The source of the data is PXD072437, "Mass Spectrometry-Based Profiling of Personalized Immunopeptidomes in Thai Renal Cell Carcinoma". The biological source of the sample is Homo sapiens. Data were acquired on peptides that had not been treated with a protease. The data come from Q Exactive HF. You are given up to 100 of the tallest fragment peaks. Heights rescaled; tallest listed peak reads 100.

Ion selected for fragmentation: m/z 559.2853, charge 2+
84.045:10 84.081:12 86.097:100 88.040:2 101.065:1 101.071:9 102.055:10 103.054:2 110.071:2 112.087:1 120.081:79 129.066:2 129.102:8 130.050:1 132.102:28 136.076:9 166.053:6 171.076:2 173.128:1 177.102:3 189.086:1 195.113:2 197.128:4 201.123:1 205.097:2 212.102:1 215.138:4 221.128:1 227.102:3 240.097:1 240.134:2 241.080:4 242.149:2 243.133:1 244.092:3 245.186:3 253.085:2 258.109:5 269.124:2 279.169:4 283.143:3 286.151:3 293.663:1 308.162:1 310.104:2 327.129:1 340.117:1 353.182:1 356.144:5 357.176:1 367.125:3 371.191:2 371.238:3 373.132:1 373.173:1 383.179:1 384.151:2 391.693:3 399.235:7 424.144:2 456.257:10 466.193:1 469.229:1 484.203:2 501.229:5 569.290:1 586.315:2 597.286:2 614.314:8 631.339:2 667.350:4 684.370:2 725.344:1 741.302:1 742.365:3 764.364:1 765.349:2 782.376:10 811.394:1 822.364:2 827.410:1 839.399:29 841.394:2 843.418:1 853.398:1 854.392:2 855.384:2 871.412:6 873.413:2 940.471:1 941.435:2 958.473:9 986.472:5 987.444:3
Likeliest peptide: REIGPNDGFL
Certainty: 99%
Calculated monoisotopic mass: 1116.5564 Da
Intensity explained: 67%
Backbone bonds with an ion: 7 of 9
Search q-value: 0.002
Taxon: Homo sapiens
Order taken from the database: R1-E2, P5-N6
Fragment assignments: 84.045 -> imm(E-H2O), 86.097 -> imm(L/I), 88.040 -> imm(D), 102.055 -> imm(E), 112.087 -> imm(R-NH3), 120.081 -> imm(F), 132.102 -> y1, 177.102 -> internal GF-CO, 205.097 -> internal GF, 212.102 -> internal PN, 215.138 -> internal EI-CO, 243.133 -> internal EI, 269.124 -> b2-NH3, 279.169 -> y2, 286.151 -> b2, 327.129 -> internal PND, 371.238 -> a3, 383.179 -> b7-NH3++, 384.151 -> internal GPND, 391.693 -> b7++, 399.235 -> b3, 456.257 -> b4, 667.350 -> b6, 764.364 -> b7-H2O, 765.349 -> b7-NH3, 782.376 -> b7, 822.364 -> b8-NH3, 839.399 -> b8, 958.473 -> a9, 986.472 -> b9